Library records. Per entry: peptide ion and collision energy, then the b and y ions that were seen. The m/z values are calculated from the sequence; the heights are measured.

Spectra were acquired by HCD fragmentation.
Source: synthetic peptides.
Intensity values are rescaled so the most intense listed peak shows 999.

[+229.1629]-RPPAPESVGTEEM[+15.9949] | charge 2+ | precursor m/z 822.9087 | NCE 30
1) 166.053 270 y(1)
2) 295.096 160 y(2)
3) 386.271 619 b(1)
4) 439.258 200 b(6)(2+)
5) 482.774 110 b(7)(2+)
6) 532.309 140 b(8)(2+)
7) 560.819 90 b(9)(2+)
8) 611.343 190 b(10)(2+)
9) 651.414 210 b(4)
10) 675.864 679 b(11)(2+)
11) 740.386 999 b(12)(2+)
12) 768.308 50 y(7)
13) 877.509 140 b(6)
14) 964.541 80 b(7)
15) 994.403 90 y(9)
16) 1063.610 140 b(8)
17) 1120.631 110 b(9)
18) 1221.679 70 b(10)
19) 1259.546 130 y(12)
20) 1350.721 110 b(11)
21) 1479.764 90 b(12)

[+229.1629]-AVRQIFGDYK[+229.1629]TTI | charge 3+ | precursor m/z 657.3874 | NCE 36
1) 132.102 10 y(1)
2) 233.150 50 y(2)
3) 278.692 170 b(3)(2+)
4) 301.207 60 b(1)
5) 342.721 90 b(4)(2+)
6) 399.263 40 b(5)(2+)
7) 400.276 80 b(2)
8) 472.798 60 b(6)(2+)
9) 501.308 60 b(7)(2+)
10) 556.377 50 b(3)
11) 558.822 999 b(8)(2+)
12) 640.353 60 b(9)(2+)
13) 691.455 90 y(4)
14) 797.519 20 b(5)
15) 818.982 30 b(10)(2+)
16) 835.477 40 y(12)(2+)
17) 854.518 360 y(5)
18) 969.545 50 y(6)
19) 1026.567 120 y(7)
20) 1116.636 80 b(8)
21) 1173.635 80 y(8)

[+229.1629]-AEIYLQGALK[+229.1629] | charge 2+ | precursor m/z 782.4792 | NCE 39
1) 301.207 290 b(1)
2) 376.276 559 y(1)
3) 430.250 999 b(2)
4) 489.360 250 y(2)
5) 543.334 569 b(3)
6) 560.397 90 y(3)
7) 617.418 410 y(4)
8) 706.397 559 b(4)
9) 745.477 210 y(5)
10) 819.481 260 b(5)
11) 858.561 200 y(6)
12) 947.540 140 b(6)
13) 1004.561 90 b(7)
14) 1021.624 160 y(7)
15) 1075.599 120 b(8)
16) 1134.708 50 y(8)
17) 1188.683 20 b(9)
18) 1263.751 20 y(9)

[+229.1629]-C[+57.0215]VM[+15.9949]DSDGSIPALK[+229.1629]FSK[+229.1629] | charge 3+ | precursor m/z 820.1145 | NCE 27
1) 376.276 100 y(1)
2) 390.201 120 b(1)
3) 463.308 90 y(2)
4) 484.321 60 y(4)(2+)
5) 489.269 90 b(2)
6) 540.863 80 y(5)(2+)
7) 610.376 180 y(3)
8) 624.908 999 y(7)(2+)
9) 636.305 50 b(3)
10) 681.450 80 y(8)(2+)
11) 724.966 30 y(9)(2+)
12) 751.332 180 b(4)
13) 753.476 749 y(10)(2+)
14) 810.990 30 y(11)(2+)
15) 854.506 460 y(12)(2+)
16) 924.984 110 b(13)(2+)
17) 953.391 140 b(6)
18) 967.634 70 y(4)
19) 985.537 50 y(14)(2+)
20) 1035.071 50 y(15)(2+)
21) 1097.444 70 b(8)
22) 1210.528 70 b(9)
23) 1248.808 120 y(7)

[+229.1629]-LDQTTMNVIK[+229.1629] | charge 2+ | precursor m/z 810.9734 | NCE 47
1) 343.254 340 b(1)
2) 376.276 470 y(1)
3) 458.281 999 b(2)
4) 489.360 190 y(2)
5) 586.340 240 b(3)
6) 588.428 50 y(3)
7) 687.387 150 b(4)
8) 702.471 20 y(4)
9) 788.435 140 b(5)
10) 833.512 10 y(5)
11) 919.476 50 b(6)
12) 1033.519 90 b(7)
13) 1132.587 10 b(8)

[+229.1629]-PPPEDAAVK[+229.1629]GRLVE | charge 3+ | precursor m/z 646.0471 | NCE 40
1) 148.060 120 y(1)
2) 247.129 80 y(2)
3) 327.223 200 b(1)
4) 424.276 40 b(2)
5) 515.335 30 y(7)(2+)
6) 516.314 110 y(4)
7) 550.853 70 y(8)(2+)
8) 573.336 120 y(5)
9) 586.372 999 y(9)(2+)
10) 643.885 80 y(10)(2+)
11) 650.371 140 b(4)
12) 682.403 90 b(9)(2+)
13) 710.914 50 b(10)(2+)
14) 756.933 330 y(12)(2+)
15) 765.398 649 b(5)
16) 805.459 519 y(13)(2+)
17) 836.435 90 b(6)
18) 907.472 110 b(7)
19) 930.593 100 y(6)
20) 1100.699 40 y(8)
21) 1171.736 100 y(9)
22) 1512.858 70 y(12)
23) 1609.911 100 y(13)

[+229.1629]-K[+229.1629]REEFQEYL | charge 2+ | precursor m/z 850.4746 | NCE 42
1) 132.102 141 y(1)
2) 295.165 294 y(2)
3) 501.311 846 b(4)(2+)
4) 574.845 893 b(5)(2+)
5) 587.428 223 b(1)
6) 638.874 999 b(6)(2+)
7) 703.396 893 b(7)(2+)
8) 784.927 165 b(8)(2+)
9) 872.572 82 b(3)
10) 1001.614 71 b(4)
11) 1113.521 129 y(8)
12) 1276.741 59 b(6)

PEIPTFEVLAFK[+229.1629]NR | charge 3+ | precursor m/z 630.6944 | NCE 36
1) 175.119 70 y(1)
2) 227.103 819 b(2)
3) 289.162 10 y(2)
4) 340.187 100 b(3)
5) 432.766 20 y(5)(2+)
6) 489.308 30 y(6)(2+)
7) 538.843 70 y(7)(2+)
8) 603.364 70 y(8)(2+)
9) 646.420 30 y(3)
10) 676.898 150 y(9)(2+)
11) 727.422 150 y(10)(2+)
12) 775.948 999 y(11)(2+)
13) 793.488 50 y(4)
14) 832.490 120 y(12)(2+)
15) 864.525 70 y(5)
16) 897.012 40 y(13)(2+)
17) 977.609 100 y(6)
18) 1076.678 50 y(7)
19) 1205.720 40 y(8)
20) 1352.789 50 y(9)
21) 1453.836 20 y(10)

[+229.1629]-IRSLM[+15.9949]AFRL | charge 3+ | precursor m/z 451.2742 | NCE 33
1) 132.102 333 y(1)
2) 250.181 666 b(2)(2+)
3) 293.697 333 b(3)(2+)
4) 343.254 166 b(1)
5) 423.757 166 b(5)(2+)
6) 435.271 500 y(3)
7) 459.276 500 b(6)(2+)
8) 506.309 999 y(4)
9) 532.810 333 b(7)(2+)
10) 653.344 333 y(5)

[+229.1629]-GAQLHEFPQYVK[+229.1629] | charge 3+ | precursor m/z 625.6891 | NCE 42
1) 120.081 70 imm F
2) 287.192 40 b(1)
3) 358.229 200 b(2)
4) 368.719 809 b(5)(2+)
5) 376.276 699 y(1)
6) 432.263 40 y(5)(2+)
7) 433.240 500 b(6)(2+)
8) 475.344 380 y(2)
9) 486.287 999 b(3)
10) 506.774 70 b(7)(2+)
11) 599.371 989 b(4)
12) 638.407 320 y(3)
13) 736.430 100 b(5)
14) 766.466 70 y(4)
15) 863.519 190 y(5)
16) 865.473 80 b(6)
17) 1010.587 20 y(6)
18) 1012.541 20 b(7)

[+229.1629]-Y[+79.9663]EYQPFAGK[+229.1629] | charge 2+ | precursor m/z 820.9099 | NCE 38
1) 376.276 170 y(1)
2) 433.297 380 y(2)
3) 473.200 240 b(1)
4) 504.334 290 y(3)
5) 602.242 360 b(2)
6) 651.403 90 y(4)
7) 748.456 999 y(5)
8) 765.306 300 b(3)
9) 876.514 70 y(6)
10) 893.364 609 b(4)
11) 990.417 20 b(5)
12) 1039.577 70 y(7)
13) 1137.486 70 b(6)
14) 1168.620 50 y(8)
15) 1208.523 60 b(7)
16) 1265.544 30 b(8)